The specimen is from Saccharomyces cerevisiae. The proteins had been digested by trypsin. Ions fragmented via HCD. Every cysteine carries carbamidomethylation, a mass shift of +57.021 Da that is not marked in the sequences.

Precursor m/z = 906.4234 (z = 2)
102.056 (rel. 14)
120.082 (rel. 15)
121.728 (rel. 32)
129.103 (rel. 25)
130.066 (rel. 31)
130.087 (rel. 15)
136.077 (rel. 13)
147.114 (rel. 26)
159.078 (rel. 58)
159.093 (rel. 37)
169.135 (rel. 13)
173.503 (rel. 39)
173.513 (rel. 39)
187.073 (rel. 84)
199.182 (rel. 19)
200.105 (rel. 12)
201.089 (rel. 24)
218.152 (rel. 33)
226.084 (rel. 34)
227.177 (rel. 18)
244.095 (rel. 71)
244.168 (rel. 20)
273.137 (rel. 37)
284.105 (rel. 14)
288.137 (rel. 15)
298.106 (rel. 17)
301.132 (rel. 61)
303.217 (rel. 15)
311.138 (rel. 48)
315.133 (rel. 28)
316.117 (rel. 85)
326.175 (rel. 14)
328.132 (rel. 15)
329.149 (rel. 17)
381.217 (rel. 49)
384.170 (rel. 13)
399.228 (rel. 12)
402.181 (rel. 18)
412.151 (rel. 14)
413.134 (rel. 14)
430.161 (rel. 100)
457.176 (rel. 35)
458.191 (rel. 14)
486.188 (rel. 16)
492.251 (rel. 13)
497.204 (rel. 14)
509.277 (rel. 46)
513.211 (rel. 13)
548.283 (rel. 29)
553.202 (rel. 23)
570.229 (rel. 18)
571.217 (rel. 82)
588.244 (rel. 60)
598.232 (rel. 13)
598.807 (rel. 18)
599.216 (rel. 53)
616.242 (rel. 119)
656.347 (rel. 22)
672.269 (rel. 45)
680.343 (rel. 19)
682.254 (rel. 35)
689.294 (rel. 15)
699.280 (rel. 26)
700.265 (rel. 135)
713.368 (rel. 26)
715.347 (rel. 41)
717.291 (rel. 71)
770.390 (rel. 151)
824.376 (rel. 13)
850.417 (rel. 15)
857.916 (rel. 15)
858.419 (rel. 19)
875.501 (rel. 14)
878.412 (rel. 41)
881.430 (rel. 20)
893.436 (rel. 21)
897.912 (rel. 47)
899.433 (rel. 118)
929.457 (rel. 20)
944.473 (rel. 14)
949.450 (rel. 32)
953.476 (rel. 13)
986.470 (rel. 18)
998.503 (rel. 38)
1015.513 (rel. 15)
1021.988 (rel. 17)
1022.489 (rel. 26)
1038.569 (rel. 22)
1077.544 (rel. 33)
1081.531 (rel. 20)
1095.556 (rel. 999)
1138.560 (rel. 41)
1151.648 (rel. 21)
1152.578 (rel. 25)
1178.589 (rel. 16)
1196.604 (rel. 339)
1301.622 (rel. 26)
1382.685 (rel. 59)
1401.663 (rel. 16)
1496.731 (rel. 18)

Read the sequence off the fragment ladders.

The precursor's neutral mass is 1810.832 Da, given m/z 906.4234 and charge 2+.

The y series is read from the C-terminus and starts from water plus a proton (19.018):
y1 147.114: +128.096 = K
y2 218.152: +71.038 = A
y3 381.217: +163.065 = Y
y4 509.277: +128.060 = Q
y5 656.347: +147.070 = F
y6 713.368: +57.021 = G
y7 770.390: +57.022 = G
y8 899.433: +129.043 = E
y9 998.503: +99.070 = V
y10 1095.556: +97.053 = P
y11 1196.604: +101.048 = T
y12 1382.685: +186.081 = W
y13 1496.731: +114.046 = N
MH+ minus the last y ion: 315.11 = a gap, perhaps E + W

From a start of one proton (1.007), the b ions read from the N-terminal end:
b 187.073: +186.066 = a gap, perhaps W, or A + D, or E + G
b 316.117: +129.044 = E
b 430.161: +114.044 = N
b 616.242: +186.081 = W
b 717.291: +101.049 = T

What the steps support is <gap 186.066>ENWTPVEGGFQYAK; they leave the rest open.

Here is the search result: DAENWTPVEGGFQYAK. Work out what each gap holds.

186.066 Da is DA, whose residues add up to 186.064.
The peptide's calculated mass is 1810.816 Da.

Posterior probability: 0.99
Peak labels: y1 147.11; y2 218.15; y3 381.22; y4 509.28; y5 656.35; y6 713.37; y7 770.39; y8 899.43; y9 998.50; y10 1095.56; y10^2+ 548.28; y11 1196.60; y11^2+ 598.81; y12 1382.69; y13 1496.73; b2 187.07; b3 316.12; b4 430.16; b5 616.24; b6 717.29; y1-18 129.10; y1-17 130.09; y4-17 492.25; y8-18 881.43; y10-18 1077.54; y11-18 1178.59; b3-18 298.11; b4-18 412.15; b4-17 413.13; b5-18 598.23; b5-17 599.22; b6-18 699.28; b6-17 700.27; a2 159.08; a5 588.24; a6 689.29; parent-17^2+ 897.91; AE internal 201.09; EN-18 internal 226.08; EN internal 244.10; NW-28 internal 273.14; WT internal 288.14; NW internal 301.13; AEN internal 315.13; PVE internal 326.18; NWT-18 internal 384.17; NWT internal 402.18; imm(E) 102.06; imm(F) 120.08; imm(Y) 136.08; imm(W) 159.09